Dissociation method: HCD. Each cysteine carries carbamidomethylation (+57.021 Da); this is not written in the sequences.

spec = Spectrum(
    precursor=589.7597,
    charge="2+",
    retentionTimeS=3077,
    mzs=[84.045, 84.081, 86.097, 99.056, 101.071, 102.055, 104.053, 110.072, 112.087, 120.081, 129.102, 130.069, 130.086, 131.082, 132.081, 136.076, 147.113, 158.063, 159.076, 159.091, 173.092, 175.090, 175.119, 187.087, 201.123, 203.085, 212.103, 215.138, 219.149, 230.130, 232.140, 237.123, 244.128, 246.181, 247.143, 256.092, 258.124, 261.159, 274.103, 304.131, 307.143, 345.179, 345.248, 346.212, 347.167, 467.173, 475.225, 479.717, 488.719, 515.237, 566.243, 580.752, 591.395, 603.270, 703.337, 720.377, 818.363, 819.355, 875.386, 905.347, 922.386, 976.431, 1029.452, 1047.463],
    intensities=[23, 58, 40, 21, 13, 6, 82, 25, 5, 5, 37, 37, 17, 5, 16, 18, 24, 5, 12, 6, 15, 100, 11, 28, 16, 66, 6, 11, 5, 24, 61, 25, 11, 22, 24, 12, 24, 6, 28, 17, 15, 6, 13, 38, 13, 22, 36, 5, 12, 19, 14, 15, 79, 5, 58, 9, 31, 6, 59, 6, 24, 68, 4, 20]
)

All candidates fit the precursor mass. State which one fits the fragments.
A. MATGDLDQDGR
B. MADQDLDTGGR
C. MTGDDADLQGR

The answer is A.

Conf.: high
Fragment ions:
| m/z | ion |
|---|---|
| 175.119 | y(1) |
| 232.140 | y(2) |
| 347.167 | y(3) |
| 475.225 | y(4) |
| 703.337 | y(6) |
| 818.363 | y(7) |
| 875.386 | y(8) |
| 976.431 | y(9) |
| 488.719 | y(9)^2 |
| 1047.463 | y(10) |
| 203.085 | b(2) |
| 304.131 | b(3) |
| 479.717 | y(9)-H2O^2 |
| 1029.452 | y(10)-H2O |
| 515.237 | y(10)-H2O^2 |
| 175.090 | a(2) |
| 580.752 | p-H2O^2 |
| 131.082 | int. TG-CO |
| 159.076 | int. TG |
| 173.092 | int. AT |
| 256.092 | int. TGD-H2O |
| 274.103 | int. TGD |
| 84.045 | Imm-Q-NH3 |
| 86.097 | Imm-L/I |
| 101.071 | Imm-Q |
| 104.053 | Imm-M |
| 112.087 | Imm-R-NH3 |